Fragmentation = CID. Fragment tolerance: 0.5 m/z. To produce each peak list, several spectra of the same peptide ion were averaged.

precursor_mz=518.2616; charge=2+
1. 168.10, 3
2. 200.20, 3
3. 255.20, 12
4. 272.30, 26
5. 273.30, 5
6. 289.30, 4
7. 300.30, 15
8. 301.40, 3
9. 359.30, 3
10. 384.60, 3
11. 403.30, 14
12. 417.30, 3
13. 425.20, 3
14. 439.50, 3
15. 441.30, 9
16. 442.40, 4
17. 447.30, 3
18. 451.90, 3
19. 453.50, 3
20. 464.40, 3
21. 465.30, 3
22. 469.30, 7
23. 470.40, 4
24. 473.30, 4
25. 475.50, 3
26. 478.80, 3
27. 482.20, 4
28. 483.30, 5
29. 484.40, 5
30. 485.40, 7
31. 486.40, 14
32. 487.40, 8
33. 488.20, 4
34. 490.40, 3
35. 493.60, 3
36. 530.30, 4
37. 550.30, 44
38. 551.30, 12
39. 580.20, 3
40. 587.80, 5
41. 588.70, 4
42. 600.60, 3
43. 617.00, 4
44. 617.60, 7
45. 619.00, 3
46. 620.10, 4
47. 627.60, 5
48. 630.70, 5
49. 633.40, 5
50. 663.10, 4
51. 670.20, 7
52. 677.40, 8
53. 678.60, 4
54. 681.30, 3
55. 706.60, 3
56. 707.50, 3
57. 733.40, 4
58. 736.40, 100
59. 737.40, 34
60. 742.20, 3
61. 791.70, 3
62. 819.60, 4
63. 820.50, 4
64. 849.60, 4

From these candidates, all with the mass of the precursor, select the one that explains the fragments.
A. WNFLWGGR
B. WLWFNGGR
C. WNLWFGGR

Result: B, WLWFNGGR.

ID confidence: high, 98%
Fragment matches: 736.40 (y6); 550.30 (y5); 737.40 (y6 M+1); 272.30 (a2); 300.30 (b2); 486.40 (b3); 403.30 (y4); 551.30 (y5 M+1); 633.40 (b4); 849.60 (y7); 289.30 (y3)